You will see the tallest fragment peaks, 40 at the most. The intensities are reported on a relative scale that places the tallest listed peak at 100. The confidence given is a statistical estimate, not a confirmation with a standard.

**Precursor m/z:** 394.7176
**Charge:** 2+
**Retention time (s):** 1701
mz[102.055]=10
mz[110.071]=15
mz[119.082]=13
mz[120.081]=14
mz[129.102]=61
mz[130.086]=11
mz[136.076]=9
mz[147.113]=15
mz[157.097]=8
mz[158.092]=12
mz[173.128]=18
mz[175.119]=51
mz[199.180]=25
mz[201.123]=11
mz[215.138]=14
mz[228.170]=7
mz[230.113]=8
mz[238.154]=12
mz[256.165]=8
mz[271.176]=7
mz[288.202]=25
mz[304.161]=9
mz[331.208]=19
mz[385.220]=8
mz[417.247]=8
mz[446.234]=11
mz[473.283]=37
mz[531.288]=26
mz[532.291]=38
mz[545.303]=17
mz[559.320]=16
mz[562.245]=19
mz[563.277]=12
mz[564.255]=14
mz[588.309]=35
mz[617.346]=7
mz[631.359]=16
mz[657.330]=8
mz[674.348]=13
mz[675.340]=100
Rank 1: TQIDVGR
Estimated confidence: fair, 80%
Precursor neutral mass: 787.421 Da
Peak assignments:
175.119: y1
331.208: y3
559.320: y5
158.092: y1-NH3
446.234: y4
230.113: b2

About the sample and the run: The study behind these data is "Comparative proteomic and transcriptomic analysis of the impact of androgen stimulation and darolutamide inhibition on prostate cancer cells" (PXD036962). Derived from Homo sapiens. Sample conditions: strain: VCaP; material: prostate cancer cell line. Protein digestion was performed with trypsin. Acquisition: HCD on Q Exactive Plus.